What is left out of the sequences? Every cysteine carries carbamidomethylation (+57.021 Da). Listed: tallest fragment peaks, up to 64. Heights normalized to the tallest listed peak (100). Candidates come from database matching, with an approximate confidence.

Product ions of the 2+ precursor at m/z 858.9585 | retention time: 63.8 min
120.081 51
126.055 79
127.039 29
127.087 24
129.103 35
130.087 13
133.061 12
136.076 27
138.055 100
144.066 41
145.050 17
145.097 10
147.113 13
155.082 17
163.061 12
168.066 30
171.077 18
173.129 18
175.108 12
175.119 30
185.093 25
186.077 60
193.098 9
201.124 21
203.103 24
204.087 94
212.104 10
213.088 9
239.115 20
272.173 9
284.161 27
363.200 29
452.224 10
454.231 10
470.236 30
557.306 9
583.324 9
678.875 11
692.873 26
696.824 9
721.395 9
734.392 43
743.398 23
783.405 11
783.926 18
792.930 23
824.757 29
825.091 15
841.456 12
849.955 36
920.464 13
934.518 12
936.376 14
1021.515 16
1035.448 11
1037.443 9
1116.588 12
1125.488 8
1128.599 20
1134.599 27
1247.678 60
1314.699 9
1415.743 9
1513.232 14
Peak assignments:
133.061 y1 +N
470.236 y4 +HTV
583.324 y5 +I
934.518 y8 +HTI
1128.599 y10 +GH
1314.699 y12 +SV
1415.743 y13 +T
203.103 b2 +TT
783.405 b8
920.464 b9 +H
1021.515 b10 +T
1134.599 b11 +I
1247.678 b12 +I
692.873 b13^2+ +H
743.398 b14^2+ +T
792.930 b15^2+ +V
452.224 y4-H2O
185.093 b2-H2O
284.161 b3-H2O
1116.588 b11-H2O
734.392 b14-H2O^2+
783.926 b15-H2O^2+
175.108 a2
849.955 precursor-H2O^2+
Likeliest peptide: TTVTSVGHHTIIHTVN
Confidence in the match: very strong, 99%
Modified residues: none
Elemental formula: C74H121N23O24
Cleavages seen: 12 of 15
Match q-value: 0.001
Termini: one end was not made by the enzyme
Stretches of unproven order: S5-V6, G7-H8

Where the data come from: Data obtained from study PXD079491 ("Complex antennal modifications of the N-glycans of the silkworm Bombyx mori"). Biological source: Bombyx mori. The study characterises the N-glycome and N-glycoproteome of the silkworm Bombyx mori larvae and pupae, including virus-susceptible and virus-resistant strains, and finds glucuronylated and phosphorylcholine-modified glycans. The deposited run is a HILIC-enriched tryptic glycopeptide sample used to identify which proteins carry these glycans. Recorded for this sample: extract: HILIC glycopeptide enrichment, trypsin in-solution digest. The sample was digested using trypsin. Which instrument and fragmentation? Q Exactive HF and HCD.